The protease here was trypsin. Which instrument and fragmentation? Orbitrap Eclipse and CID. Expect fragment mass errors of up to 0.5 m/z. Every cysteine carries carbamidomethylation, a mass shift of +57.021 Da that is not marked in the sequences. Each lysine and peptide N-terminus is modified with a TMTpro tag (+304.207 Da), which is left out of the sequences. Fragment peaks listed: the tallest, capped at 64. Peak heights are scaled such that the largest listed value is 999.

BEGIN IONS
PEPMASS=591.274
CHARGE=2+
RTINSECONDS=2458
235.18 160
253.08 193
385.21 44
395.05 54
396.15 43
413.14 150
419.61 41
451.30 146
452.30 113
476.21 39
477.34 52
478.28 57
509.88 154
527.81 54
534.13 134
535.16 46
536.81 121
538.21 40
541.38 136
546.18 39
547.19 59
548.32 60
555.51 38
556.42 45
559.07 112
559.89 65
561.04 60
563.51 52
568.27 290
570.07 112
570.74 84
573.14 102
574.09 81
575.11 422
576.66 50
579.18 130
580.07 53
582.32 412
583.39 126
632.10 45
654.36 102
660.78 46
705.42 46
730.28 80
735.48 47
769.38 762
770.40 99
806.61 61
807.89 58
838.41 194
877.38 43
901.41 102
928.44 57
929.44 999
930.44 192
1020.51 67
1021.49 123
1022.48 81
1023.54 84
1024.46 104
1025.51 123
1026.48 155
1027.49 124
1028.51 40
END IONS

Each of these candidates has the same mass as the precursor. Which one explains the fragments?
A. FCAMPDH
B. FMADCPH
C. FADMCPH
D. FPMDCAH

B, namely FMADCPH. Matches among the b and y ions: 4 for A, 10 for B, 7 for C and 3 for D.

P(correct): 99%
Assigned peaks:
235.18: y2-H2O
253.08: y2
413.14: y3
452.30: b1
582.32: p-H2O²⁺
654.36: b3
730.28: y6
769.38: b4
770.40: b4 13C
901.41: a5
929.44: b5
930.44: b5 13C
1026.48: b6
1027.49: b6 13C